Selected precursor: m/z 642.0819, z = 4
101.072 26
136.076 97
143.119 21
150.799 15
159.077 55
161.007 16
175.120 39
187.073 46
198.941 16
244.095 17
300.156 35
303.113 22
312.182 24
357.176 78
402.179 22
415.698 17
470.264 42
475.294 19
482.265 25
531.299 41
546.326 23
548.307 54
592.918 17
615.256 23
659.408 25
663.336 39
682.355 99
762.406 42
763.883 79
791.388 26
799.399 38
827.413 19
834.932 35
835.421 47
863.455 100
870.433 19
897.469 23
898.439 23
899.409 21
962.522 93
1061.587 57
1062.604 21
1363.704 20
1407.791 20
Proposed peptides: {"DALGILDQAAAYGNMVVTVDHVHR": 0.99}
Modifications: none | Elemental formula: C111H177N33O35S | Intensity explained: 76% | Measured neutral mass: 2564.298 Da | Residues the ladder does not order: D1-A2, L6-Q8, G13-M15, H21-V22
Annotated peaks: 863.455 [y7+]; 682.355 [y12++]; 136.076 [imm. Y]; 962.522 [y8+]; 763.883 [y13++]; 357.176 [b4+]; 1061.587 [y9+]; 159.077 [a2+]; 548.307 [y4+]; 187.073 [b2+]; 470.264 [b5+]; 762.406 [y6+]; 531.299 [y9++]; 175.120 [y1+]; 663.336 [y5+]; 799.399 [y14++]; 300.156 [b3+]; 834.932 [y15++]; 101.072 [imm. Q]; 312.182 [y2+]; 897.469 [b9+]; 303.113 [internal GNM]; 402.179 [internal GNMV]; 1363.704 [y12+]; 870.433 [y16++]; 244.095 [internal DQ]

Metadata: Sample: Desulfofundulus sp. TPOSR. Sample details: strain: TPOSR (DSM 110707); genome: GCF_011393055.1; material: cells; treatment: lactate (20 mM) as electron donor; time: mid-exponential phase. Peptides were produced with trypsin as the protease. Note that the data were acquired on Orbitrap Exploris 480 with HCD fragmentation.